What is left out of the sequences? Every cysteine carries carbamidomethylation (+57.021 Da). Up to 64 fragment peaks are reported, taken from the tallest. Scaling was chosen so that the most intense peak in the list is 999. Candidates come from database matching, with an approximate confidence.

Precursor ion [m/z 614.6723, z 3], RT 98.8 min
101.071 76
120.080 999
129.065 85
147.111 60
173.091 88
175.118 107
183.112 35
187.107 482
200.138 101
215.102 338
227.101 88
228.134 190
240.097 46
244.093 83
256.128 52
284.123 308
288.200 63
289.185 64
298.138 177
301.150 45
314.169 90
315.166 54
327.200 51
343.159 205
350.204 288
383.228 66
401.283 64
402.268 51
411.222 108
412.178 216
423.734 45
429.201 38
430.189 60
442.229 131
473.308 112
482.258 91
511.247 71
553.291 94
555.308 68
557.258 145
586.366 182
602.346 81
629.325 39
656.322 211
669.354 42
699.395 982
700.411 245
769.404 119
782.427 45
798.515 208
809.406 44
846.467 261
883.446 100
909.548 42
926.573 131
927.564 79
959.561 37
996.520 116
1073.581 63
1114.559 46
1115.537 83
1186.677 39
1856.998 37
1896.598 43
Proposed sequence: DVVQDVINIFPEALAAK
Probability: 0.99
Modified residues: none | Chemical formula: C84H136N20O26 | Precursor mass error: +0.9 ppm | Matched intensity: 69% | Bonds covered: 14 of 16 | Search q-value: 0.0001 | Precursor neutral mass: 1840.995 Da | Order not fixed by the main ion series: D1-V2
Matched peaks: imm. Q 101.071, imm. F 120.080, y1 147.111, a2 187.107, y2-H2O 200.138, b2 215.102, PE internal 227.101, VQ internal 228.134, QD internal 244.093, y3 289.185, PEA internal 298.138, b3 314.169, VVQ internal 327.200, VQD internal 343.159, y7(2+) 350.204, y4 402.268, PEAL internal 411.222, y8(2+) 423.734, b4 442.229, y5 473.308, PEALA internal 482.258, PEALAA internal 553.291, b5 557.258, y6 602.346, b6 656.322, y7 699.395, b7 769.404, y8 846.467, b8 883.446, y9 959.561, b9 996.520, y10 1073.581, y11 1186.677

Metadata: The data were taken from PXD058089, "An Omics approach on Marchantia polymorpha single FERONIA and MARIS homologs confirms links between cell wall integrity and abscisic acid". Organism of origin: Marchantia polymorpha. Sample conditions: run type: fraction series; material: thallus with rhizoids; pooled conditions: Tak-1, Tak-2, Mpfer-1, Mpmri-1; extract: strong cation exchange fractionation; fraction: SCX fraction 5. Proteins were subjected to digestion with trypsin. Spectra were recorded on Q Exactive Plus using HCD fragmentation.